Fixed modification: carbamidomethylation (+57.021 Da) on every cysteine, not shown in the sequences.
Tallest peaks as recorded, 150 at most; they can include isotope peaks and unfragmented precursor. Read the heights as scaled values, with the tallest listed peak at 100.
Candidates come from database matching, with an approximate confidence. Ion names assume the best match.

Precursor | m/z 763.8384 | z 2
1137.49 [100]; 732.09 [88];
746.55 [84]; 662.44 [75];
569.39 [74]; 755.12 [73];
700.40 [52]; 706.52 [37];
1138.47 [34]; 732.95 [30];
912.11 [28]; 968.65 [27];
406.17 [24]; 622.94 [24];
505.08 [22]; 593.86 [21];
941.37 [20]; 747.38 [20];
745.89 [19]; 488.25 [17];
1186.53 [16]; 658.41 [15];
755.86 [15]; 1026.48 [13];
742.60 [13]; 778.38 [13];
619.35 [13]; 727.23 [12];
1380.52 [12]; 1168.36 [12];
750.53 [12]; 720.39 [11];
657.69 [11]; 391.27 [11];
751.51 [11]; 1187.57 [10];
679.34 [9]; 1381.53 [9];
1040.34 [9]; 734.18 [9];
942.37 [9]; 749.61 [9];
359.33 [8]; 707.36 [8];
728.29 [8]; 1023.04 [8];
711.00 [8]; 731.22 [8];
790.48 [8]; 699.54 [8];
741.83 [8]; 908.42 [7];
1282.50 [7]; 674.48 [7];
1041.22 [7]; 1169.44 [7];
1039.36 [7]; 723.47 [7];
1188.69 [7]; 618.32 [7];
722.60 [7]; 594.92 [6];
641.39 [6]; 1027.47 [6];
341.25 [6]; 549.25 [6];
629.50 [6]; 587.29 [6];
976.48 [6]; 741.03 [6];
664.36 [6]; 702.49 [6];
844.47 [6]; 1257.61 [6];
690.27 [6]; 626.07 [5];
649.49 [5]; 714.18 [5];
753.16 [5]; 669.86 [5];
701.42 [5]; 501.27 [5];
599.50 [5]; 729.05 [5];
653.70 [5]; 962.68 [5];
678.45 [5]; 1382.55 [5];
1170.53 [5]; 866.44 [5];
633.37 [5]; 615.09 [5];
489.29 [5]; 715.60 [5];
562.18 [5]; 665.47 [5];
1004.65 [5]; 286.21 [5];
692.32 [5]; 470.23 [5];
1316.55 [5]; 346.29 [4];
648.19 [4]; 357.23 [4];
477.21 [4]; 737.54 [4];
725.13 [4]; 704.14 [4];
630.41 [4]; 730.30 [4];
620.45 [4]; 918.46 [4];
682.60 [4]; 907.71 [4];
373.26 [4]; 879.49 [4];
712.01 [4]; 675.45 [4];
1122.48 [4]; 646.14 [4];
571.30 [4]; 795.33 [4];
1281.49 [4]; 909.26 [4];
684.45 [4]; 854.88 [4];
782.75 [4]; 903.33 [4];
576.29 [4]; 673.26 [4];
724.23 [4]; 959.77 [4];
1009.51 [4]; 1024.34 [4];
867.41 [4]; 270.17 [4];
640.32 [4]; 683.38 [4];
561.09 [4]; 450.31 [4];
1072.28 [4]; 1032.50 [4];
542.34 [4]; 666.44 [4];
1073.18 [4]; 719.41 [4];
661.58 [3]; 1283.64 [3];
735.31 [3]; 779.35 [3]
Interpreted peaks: 270.17 -> b3, 359.33 -> y3, 488.25 -> y4, 489.29 -> y4 isotope, 501.27 -> b5, 593.86 -> y9²⁺, 619.35 -> y5, 620.45 -> y5 isotope, 648.19 -> b6, 657.69 -> y11²⁺, 706.52 -> y12²⁺, 732.09 -> y6, 732.95 -> y6 isotope, 755.12 -> precursor-H2O²⁺, 795.33 -> b7, 879.49 -> y7, 908.42 -> b8, 909.26 -> b8 isotope, 1026.48 -> y8, 1027.47 -> y8 isotope, 1039.36 -> b9, 1168.36 -> b10, 1186.53 -> y9, 1187.57 -> y9 isotope, 1257.61 -> y10, 1281.49 -> b11, 1380.52 -> b12, 1381.53 -> b12 isotope
Assignment: DPGACM[Oxidation]M[Oxidation]LMELVK
Match confidence: 99%
Modified residues: oxidation on M6 and oxidation on M7 | Monoisotopic mass: 1525.6649 Da | Bond coverage: 12 of 12 | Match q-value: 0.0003

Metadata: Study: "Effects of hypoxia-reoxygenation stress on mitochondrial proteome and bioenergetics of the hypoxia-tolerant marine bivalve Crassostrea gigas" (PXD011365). The specimen is from Magallana gigas. Sample conditions: material: gill mitochondria; extract: phosphoprotein-enriched mitochondrial proteins. Protease used: trypsin. Fragment ions were generated by CID. Expect fragment mass errors of up to 0.5 m/z.